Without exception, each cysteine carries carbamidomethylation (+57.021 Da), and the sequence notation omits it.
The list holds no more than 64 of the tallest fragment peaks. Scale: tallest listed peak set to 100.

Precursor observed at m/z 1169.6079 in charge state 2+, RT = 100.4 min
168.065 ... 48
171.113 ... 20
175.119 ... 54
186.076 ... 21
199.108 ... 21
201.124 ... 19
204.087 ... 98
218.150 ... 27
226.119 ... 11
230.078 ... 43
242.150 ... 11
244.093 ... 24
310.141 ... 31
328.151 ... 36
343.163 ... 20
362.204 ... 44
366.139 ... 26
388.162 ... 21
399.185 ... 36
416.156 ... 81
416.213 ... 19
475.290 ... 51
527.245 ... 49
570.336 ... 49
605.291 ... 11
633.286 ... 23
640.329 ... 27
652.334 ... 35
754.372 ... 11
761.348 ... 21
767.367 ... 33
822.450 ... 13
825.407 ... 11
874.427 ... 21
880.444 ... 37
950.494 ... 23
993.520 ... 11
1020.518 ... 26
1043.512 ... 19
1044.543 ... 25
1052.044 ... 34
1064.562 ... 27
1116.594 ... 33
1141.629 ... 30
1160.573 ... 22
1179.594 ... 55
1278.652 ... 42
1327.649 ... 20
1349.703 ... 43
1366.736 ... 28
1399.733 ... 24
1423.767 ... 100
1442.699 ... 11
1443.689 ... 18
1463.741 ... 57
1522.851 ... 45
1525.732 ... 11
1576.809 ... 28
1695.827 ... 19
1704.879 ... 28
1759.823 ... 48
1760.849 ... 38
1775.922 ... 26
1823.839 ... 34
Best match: NEVTDSGIVGPQPIDFVPNALR
Certainty: very likely, 90%
PTMs: none; Calculated monoisotopic mass: 2337.1965 Da; Precursor mass error: +2.0 ppm; Species: Homo sapiens; Stretches of unproven order: N1-E2, T4-I8, P11-Q12, P13-V17, P18-L21
Peak assignments:
- 175.119: y1
- 244.093: b2
- 343.163: b3
- 570.336: y5
- 1141.629: y10
- 1349.703: y12-NH3
- 1366.736: y12
- 1423.767: y13
- 1522.851: y14

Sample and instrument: Biological source: Homo sapiens. The enzyme used for digestion was trypsin. The instrument was Q Exactive Plus, and the fragmentation method was HCD.